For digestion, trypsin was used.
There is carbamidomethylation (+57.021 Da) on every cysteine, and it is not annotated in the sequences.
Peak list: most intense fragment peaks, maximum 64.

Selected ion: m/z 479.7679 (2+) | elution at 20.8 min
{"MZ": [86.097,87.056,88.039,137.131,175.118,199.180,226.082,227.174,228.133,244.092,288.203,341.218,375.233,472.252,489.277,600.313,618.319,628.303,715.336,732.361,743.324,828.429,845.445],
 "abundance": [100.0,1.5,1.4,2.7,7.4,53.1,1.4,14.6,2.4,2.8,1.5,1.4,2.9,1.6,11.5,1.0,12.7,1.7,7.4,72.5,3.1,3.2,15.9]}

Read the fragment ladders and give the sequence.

The neutral mass of the precursor (m/z 479.7679, 2+) is 957.521 Da.

y series, read from the C-terminus, starting from water plus a proton (19.018):
y1 175.118: +156.100 = R
y2 288.203: +113.085 = L/I
y3 375.233: +87.030 = S
y4 489.277: +114.044 = N
y5 618.319: +129.042 = E
y6 732.361: +114.042 = N
y7 845.445: +113.084 = L/I
Last y -> MH+ (whole peptide): 113.08 = L/I

b ions: N-terminus first, starting mass one proton (1.007):
b2 227.174: +226.167 = a mass that would fit L/I + L/I
b3 341.218: +114.044 = N

The sequence assigned to this spectrum is ILNENSLR, and its computed mass is 957.524 Da. Note that the steps do not separate L from I.

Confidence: secure
What each peak is: {"86.097": "Imm-L/I", "732.361": "y_6", "199.180": "a_2", "845.445": "y_7", "227.174": "b_2", "618.319": "y_5", "489.277": "y_4", "175.118": "y_1", "715.336": "y_6-NH3", "375.233": "y_3", "244.092": "NE internal", "228.133": "LN internal", "472.252": "y_4-NH3", "288.203": "y_2", "87.056": "Imm-N", "226.082": "NE-H2O internal", "341.218": "b_3", "600.313": "y_5-H2O"}